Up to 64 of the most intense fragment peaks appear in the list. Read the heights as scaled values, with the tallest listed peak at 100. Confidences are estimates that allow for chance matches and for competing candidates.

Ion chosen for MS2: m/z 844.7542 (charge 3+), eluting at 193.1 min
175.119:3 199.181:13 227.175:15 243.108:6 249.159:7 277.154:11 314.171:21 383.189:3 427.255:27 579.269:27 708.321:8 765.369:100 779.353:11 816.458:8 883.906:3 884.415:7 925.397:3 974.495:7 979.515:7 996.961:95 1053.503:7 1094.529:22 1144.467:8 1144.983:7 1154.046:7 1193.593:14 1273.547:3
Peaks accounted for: {"175.119": "y1", "579.269": "y4", "883.906": "y15²⁺", "996.961": "y17²⁺", "1053.503": "y18²⁺", "227.175": "b2", "427.255": "b4", "199.181": "a2", "314.171": "internal-LAE"}
Putative peptide: ILAELPEGTADEC[Carbamidomethyl]AEKLLPFC[Carbamidomethyl]R
Certainty: 0.90
Mods: carbamidomethylation on C13 and carbamidomethylation on C21; Formula: C110H178N28O36S2; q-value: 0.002; Protein: hydroxymethylpyrimidine kinase (thiD, Q88DP2); Protein positions: 149-170; Protein's organism: Pseudomonas putida; Precursor neutral mass: 2531.241 Da; Order not shown by the fragments: A3-E4, P6-E7, G8-L18, P19-C21

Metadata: Organism: Pseudomonas putida KT2440. Conditions of this sample: strain: PaW85 (KT2440 isogenic); material: whole cells; genotype: wild type; medium: M9 glucose + casamino acids; time: mid-log phase. The protease here was trypsin. Instrument of acquisition: LTQ Orbitrap XL.